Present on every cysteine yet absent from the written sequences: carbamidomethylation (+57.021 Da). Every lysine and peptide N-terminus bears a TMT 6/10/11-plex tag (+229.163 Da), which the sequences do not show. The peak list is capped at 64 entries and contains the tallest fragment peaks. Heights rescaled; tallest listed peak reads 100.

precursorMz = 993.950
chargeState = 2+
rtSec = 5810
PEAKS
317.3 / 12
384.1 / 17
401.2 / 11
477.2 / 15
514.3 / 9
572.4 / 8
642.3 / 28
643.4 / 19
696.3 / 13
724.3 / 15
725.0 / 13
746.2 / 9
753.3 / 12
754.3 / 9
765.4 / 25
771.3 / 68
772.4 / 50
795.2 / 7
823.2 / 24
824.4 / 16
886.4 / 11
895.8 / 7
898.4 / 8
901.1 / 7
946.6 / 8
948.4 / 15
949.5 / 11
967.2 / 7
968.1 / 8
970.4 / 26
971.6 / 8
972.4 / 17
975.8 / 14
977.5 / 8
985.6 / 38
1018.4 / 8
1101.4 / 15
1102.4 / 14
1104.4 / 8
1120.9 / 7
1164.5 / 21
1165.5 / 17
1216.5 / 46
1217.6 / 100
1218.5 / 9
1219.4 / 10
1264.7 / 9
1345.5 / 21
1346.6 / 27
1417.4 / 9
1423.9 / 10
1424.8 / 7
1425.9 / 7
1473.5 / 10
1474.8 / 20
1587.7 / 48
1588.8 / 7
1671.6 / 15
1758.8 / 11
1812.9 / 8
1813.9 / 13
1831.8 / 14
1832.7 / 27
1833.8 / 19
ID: SCSCVFMDEAGLPER, very strong
PTMs: only the fixed ones | Intensity explained: 39% | Bond coverage: 11 of 14 | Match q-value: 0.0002 | Neutral mass: 1985.885 Da | Stretches of unproven order: S3-C4, A10-G11, P13-E14
Peak annotations:
317.3 → b1
384.1 → y3-NH3
401.2 → y3
477.2 → b2
514.3 → y4
642.3 → y6
696.3 → a4
724.3 → b4
753.3 → y7-H2O
771.3 → y7
795.2 → a5
823.2 → b5
824.4 → b5 isotope
886.4 → y8
970.4 → b6
971.6 → b6 isotope
1101.4 → b7
1164.5 → y10
1165.5 → y10 isotope
1216.5 → b8
1345.5 → b9
1473.5 → b11
1812.9 → b14

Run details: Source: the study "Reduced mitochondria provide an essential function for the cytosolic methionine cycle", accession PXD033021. Sample origin: Paratrimastix pyriformis. The protein sample was treated with trypsin for digestion. Fragmentation: CID; instrument: Orbitrap Fusion. Expect fragment mass errors of up to 0.5 m/z.